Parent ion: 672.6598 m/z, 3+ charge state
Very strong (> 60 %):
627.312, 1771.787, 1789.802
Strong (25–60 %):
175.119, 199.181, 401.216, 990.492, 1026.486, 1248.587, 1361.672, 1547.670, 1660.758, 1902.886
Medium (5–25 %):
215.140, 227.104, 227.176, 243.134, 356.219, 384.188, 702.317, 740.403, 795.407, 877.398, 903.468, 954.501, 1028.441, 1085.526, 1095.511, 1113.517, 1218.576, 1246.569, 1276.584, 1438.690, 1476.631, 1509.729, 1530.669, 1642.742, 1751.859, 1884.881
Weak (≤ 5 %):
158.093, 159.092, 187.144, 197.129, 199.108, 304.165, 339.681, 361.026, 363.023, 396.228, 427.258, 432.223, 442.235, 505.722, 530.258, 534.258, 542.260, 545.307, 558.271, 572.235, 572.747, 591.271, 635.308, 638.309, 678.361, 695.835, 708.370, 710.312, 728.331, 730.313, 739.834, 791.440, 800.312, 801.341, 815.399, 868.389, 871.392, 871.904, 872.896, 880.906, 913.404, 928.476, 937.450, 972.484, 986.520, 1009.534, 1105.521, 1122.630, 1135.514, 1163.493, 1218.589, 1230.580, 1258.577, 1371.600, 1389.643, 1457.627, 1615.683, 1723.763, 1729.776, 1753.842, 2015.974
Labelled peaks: 175.12 = y1+ | 304.17 = y2+ | 401.22 = y3+ | 530.26 = y4+ | 627.31 = y5+ | 740.40 = y6+ | 903.47 = y7+ | 990.49 = y8+ | 572.24 = y9++ | 710.31 = y11++ | 1476.63 = y12+ | 1547.67 = y13+ | 1660.76 = y14+ | 1789.80 = y15+ | 1902.89 = y16+ | 227.18 = b2+ | 356.22 = b3+ | 1026.49 = b9+ | 1113.52 = b10+ | 1276.58 = b11+ | 158.09 = y1-NH3+ | 384.19 = y3-NH3+ | 972.48 = y8-H2O+ | 730.31 = y12-NH3++ | 1642.74 = y14-H2O+ | 1771.79 = y15-H2O+ | 1884.88 = y16-H2O+ | 1095.51 = b10-H2O+ | 1258.58 = b11-H2O+ | 199.18 = a2+ | 1085.53 = a10+ | 1248.59 = a11+ | 2015.97 = parent+ | 199.11 = internal PE-CO | 215.14 = internal IE-CO | 227.10 = internal PE | 243.13 = internal IE | 427.26 = internal IELA
First choice: IIELAGYLDSYIPEPER and a calcium ion in place of two protons (+37.947 Da), position not fixed by the fragments [90%]
Observed mass: 2014.958 Da

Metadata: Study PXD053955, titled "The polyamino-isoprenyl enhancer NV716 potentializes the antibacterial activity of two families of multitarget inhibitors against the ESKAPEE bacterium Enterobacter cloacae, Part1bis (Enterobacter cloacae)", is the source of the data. The sample is from Enterobacter cloacae. Conditions of this sample: strain: ATCC 23355; material: cell lysate; extract: streptavidin enrichment of click-labelled proteins. Proteolysis: trypsin. Measured on Q Exactive Plus. Processing: isotope clusters collapsed and converted to charge 1; other peaks left as measured.